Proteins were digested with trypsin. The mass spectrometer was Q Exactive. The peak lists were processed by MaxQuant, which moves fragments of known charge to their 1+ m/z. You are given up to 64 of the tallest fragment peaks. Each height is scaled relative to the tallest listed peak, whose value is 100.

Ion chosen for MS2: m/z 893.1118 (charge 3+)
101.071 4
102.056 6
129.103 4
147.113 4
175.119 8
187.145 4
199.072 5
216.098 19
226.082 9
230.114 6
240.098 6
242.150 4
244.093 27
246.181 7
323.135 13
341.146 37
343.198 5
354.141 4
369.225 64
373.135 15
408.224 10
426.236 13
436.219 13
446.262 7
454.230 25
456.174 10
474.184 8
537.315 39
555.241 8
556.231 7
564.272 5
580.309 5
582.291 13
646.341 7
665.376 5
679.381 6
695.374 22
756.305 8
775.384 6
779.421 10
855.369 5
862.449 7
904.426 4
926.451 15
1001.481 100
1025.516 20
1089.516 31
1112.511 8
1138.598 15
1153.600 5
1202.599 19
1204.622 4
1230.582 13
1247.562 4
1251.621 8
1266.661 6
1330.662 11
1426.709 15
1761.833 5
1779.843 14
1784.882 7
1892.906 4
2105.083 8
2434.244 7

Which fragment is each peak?
147.113 y1; 246.181 y2; 446.262 y4; 646.341 y6; 775.384 y7; 904.426 y8; 1001.481 y9; 1230.582 y11; 1426.709 y13; 1779.843 y16; 2105.083 y19; 2434.244 y22; 244.093 b2; 373.135 b3; 474.184 b4; 1251.621 b11; 129.103 y1-H2O; 1112.511 y10-NH3; 1761.833 y16-H2O; 226.082 b2-H2O; 456.174 b4-H2O; 555.241 b5-H2O; 556.231 b5-NH3; 1330.662 b12-H2O; 216.098 a2; 230.114 int(TQ); 354.141 int(HTD); 426.236 int(PVTQ); 101.071 imm Q; 102.056 imm E

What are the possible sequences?
NEETVVLIHTDPVTQPEEAEAEVK (99%)

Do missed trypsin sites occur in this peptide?
No missed cleavages.